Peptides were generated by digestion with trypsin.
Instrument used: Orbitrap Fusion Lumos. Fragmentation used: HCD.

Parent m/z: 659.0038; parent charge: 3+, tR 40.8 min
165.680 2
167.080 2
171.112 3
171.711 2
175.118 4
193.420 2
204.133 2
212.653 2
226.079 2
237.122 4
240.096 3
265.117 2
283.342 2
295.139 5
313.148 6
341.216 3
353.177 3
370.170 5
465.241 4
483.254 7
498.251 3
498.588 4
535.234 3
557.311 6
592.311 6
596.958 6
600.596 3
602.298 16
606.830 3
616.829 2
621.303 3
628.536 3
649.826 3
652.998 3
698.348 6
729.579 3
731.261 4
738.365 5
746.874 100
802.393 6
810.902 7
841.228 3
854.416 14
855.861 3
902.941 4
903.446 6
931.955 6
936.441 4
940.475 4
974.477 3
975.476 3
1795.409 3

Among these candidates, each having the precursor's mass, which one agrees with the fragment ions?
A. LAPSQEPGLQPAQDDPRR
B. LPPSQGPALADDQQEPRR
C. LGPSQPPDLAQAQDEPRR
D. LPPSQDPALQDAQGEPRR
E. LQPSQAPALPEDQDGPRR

Answer: C, LGPSQPPDLAQAQDEPRR.

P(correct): 99%
Marked peaks:
171.112: b2
175.118: y1
295.139: int PSQ-18
313.148: int PSQ
370.170: int GPSQ
465.241: b5-18
483.254: b5
557.311: y4
592.311: y10^2+
602.298: y16^3+
621.303: y17^3+
649.826: y11^2+
652.998: parent-18^3+
698.348: y12^2+
738.365: y13-17^2+
746.874: y13^2+
802.393: y14-17^2+
810.902: y14^2+
854.416: y15^2+
902.941: y16^2+
903.446: y16^2+ M+1